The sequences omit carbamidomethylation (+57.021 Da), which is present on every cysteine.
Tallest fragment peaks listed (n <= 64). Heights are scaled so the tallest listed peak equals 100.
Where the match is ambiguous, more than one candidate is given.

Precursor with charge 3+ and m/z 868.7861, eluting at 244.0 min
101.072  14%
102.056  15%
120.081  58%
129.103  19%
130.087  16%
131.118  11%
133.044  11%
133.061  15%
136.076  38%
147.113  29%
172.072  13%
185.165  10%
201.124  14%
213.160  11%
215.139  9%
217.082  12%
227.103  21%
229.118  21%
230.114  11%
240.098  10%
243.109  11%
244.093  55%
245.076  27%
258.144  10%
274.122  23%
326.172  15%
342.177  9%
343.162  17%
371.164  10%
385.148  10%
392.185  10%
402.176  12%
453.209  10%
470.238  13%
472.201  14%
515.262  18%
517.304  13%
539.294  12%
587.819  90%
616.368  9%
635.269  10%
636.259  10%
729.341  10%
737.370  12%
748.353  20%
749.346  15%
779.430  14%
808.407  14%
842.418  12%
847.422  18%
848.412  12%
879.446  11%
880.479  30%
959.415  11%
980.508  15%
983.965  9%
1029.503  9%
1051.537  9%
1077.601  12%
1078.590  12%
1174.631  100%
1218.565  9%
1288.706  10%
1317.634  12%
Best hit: DQVEYLVQQN[+0.9840]VIPPFCNLLSVK [weak, 45%] / DQVEYLVQ[+0.9840]QNVIPPFCNLLSVK [very weak, 30%] / DQVEYLVQQ[+0.9840]NVIPPFCNLLSVK [very weak, 25%]
From protein: Importin subunit alpha-4 (KPNA3, O00505) | Organism: Homo sapiens
Ions assigned for the leading candidate: {"Q immonium": 101.07, "E immonium": 102.06, "F immonium": 120.08, "y1-H2O": 129.10, "y1-NH3": 130.09, "C(cam) immonium": 133.04, "Y immonium": 136.08, "y1": 147.11, "internal LV-CO": 185.17, "internal LS": 201.12, "internal LV": 213.16, "y4-NH3 2+": 215.14, "internal VE": 229.12, "b2": 244.09, "b3": 343.16, "internal VEY": 392.19, "b4": 472.20, "y9 2+": 539.29, "y10 2+": 587.82, "b5": 635.27, "internal PPFCNL": 729.34, "b6": 748.35, "b7": 847.42, "y10": 1174.63, "b10": 1218.57, "b11": 1317.63}

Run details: The sample was prepared from Homo sapiens. Conditions of this sample: material: cells; extract: HLA class I bound peptides (immunoprecipitation); fraction: SCX fraction 1. Fragmentation was carried out by HCD.